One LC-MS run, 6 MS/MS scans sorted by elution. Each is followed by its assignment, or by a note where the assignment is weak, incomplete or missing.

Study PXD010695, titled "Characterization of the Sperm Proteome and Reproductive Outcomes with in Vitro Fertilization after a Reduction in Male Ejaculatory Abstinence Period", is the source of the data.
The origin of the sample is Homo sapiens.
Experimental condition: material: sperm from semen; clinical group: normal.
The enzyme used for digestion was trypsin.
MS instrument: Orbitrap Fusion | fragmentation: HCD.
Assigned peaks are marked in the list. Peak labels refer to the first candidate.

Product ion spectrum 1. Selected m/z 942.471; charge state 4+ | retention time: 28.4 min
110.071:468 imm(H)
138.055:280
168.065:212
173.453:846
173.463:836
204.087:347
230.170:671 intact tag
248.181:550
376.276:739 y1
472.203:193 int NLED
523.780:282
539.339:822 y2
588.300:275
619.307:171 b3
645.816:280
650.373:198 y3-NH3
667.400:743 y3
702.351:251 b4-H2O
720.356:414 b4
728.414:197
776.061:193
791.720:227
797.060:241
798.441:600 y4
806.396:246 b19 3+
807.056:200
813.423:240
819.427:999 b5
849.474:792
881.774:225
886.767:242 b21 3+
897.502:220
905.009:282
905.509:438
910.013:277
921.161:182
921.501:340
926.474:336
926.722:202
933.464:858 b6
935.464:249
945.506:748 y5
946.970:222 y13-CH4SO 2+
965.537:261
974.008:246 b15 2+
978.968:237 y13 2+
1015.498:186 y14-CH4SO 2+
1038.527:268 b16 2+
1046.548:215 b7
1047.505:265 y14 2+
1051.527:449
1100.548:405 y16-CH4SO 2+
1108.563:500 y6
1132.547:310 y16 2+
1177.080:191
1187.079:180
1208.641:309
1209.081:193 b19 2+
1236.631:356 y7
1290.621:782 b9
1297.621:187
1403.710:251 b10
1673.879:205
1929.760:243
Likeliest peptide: [TMT6plex]-QC[Carbamidomethyl]TTVNLEDLVVAHHEM[Oxidation]GHIQYFMQYK[TMT6plex] isolated at M+1
Reliability: confident
Molecular formula: C161[13C]8H259N41[15N]2O48S3
Cleavages seen: 20 of 26

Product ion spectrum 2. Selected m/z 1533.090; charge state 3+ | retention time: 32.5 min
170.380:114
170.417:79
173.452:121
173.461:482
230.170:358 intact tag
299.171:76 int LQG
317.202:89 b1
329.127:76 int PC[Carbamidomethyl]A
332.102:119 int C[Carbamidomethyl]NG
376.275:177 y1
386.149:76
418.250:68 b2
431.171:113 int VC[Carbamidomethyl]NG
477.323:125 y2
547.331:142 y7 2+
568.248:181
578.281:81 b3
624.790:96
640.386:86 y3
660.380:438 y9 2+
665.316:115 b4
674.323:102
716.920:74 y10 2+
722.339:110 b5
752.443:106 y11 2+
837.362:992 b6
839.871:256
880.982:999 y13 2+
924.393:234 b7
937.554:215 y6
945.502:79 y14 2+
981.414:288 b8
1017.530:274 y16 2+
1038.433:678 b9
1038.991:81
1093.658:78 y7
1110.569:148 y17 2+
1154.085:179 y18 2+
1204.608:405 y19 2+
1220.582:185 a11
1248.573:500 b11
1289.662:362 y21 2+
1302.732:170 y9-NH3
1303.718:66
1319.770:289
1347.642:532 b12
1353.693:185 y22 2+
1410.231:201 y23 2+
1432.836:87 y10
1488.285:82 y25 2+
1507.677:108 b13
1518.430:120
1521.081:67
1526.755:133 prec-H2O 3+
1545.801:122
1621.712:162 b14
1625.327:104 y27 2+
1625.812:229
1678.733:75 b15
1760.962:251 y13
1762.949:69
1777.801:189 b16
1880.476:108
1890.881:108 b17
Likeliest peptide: [TMT6plex]-STC[Carbamidomethyl]SGDSGGPLVC[Carbamidomethyl]NGVLQGITSWGSEPC[Carbamidomethyl]ALPERPSLYTK[TMT6plex] isolated at M+1
Reliability: confident
Molecular formula: C191[13C]8H317N51[15N]2O65S3
Cleavages seen: 31 of 38

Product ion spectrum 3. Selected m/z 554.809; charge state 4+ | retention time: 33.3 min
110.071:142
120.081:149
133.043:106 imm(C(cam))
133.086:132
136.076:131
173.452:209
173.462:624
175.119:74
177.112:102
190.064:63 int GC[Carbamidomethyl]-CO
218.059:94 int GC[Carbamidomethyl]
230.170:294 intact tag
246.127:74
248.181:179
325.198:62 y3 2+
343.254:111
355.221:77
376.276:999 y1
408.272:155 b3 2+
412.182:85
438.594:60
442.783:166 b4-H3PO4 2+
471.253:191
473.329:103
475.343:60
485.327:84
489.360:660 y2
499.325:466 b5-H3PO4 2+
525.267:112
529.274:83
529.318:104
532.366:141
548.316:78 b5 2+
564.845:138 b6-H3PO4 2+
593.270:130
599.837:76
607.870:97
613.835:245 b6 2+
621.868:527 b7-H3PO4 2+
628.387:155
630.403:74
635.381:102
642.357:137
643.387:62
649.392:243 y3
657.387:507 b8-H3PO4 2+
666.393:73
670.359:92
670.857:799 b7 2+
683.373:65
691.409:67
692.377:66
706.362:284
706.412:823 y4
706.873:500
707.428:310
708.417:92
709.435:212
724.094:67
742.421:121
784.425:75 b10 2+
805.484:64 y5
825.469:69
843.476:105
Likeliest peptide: [TMT6plex]-K[TMT6plex]IDS[Phospho]LMNAVGC[Carbamidomethyl]LK[TMT6plex]
Reliability: confident
Molecular formula: C85[13C]12H170N20[15N]3O28PS2
Cleavages seen: 9 of 12

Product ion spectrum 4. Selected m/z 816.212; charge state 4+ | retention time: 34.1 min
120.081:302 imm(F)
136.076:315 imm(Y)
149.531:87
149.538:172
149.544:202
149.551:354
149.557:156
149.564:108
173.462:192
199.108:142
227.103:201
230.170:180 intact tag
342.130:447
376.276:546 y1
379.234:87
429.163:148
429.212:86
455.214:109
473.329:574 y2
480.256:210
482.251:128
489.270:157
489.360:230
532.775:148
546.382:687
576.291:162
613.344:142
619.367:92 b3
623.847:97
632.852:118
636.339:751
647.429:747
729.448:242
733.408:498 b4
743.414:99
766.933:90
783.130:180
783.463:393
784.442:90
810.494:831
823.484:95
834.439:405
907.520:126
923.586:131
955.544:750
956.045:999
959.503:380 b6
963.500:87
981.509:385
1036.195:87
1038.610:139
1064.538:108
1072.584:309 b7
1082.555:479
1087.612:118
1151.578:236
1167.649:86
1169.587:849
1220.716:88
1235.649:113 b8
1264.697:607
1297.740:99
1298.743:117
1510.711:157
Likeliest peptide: [TMT6plex]-FLENPELYVPPLAPHPLPSADM[Oxidation]IPK[TMT6plex] isolated at M+2
Reliability: possible
Lower-ranked matches: [TMT6plex]-FLENPELYVPP[Oxidation]LAPHPLPSADMIPK[TMT6plex] isolated at M+2 [unlikely]; [TMT6plex]-FLENPELYVPPLAP[Oxidation]HPLPSADMIPK[TMT6plex] isolated at M+2 [unlikely]; [TMT6plex]-FLENPELYVP[Oxidation]PLAPHPLPSADMIPK[TMT6plex] isolated at M+2 [unlikely]
The peaks do not settle the modification site.

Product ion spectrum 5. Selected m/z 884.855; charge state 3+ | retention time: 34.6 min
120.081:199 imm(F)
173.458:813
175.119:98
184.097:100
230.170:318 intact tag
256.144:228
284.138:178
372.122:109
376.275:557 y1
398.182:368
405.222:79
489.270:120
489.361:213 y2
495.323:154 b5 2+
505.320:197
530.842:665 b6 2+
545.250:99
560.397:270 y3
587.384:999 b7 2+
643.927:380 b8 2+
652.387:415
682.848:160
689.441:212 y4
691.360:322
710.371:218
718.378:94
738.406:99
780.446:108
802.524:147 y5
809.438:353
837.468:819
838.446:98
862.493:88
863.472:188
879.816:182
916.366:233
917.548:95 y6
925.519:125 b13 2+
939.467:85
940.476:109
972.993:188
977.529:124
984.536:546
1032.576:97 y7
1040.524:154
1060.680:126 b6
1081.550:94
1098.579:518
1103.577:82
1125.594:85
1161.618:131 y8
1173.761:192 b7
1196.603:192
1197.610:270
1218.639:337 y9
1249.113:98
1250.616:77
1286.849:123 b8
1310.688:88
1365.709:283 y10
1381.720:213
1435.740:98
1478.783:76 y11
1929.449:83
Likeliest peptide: [TMT6plex]-K[TMT6plex]STITALLFGEDDLEALK[TMT6plex] isolated at M+1
Reliability: confident
Molecular formula: C112[13C]12H206N23[15N]3O36
Cleavages seen: 13 of 17

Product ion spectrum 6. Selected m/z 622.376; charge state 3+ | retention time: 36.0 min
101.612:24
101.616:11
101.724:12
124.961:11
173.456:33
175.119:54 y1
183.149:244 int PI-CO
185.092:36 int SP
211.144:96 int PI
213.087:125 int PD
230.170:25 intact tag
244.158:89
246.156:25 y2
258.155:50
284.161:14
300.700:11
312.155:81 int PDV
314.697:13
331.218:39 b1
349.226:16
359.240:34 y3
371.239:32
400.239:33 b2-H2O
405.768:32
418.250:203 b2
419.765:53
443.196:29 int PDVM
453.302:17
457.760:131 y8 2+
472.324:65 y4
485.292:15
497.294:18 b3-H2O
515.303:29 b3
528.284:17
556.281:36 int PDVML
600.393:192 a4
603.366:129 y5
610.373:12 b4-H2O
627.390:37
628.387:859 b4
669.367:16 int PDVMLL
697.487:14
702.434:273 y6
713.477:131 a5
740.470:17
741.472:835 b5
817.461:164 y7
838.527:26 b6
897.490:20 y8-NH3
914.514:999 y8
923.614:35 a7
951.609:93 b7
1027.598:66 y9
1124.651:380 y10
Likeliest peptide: [TMT6plex]-TSPILPLPDVMLLAR
Reliability: confident
Molecular formula: C83[13C]4H150N19[15N]O22S
Cleavages seen: 14 of 14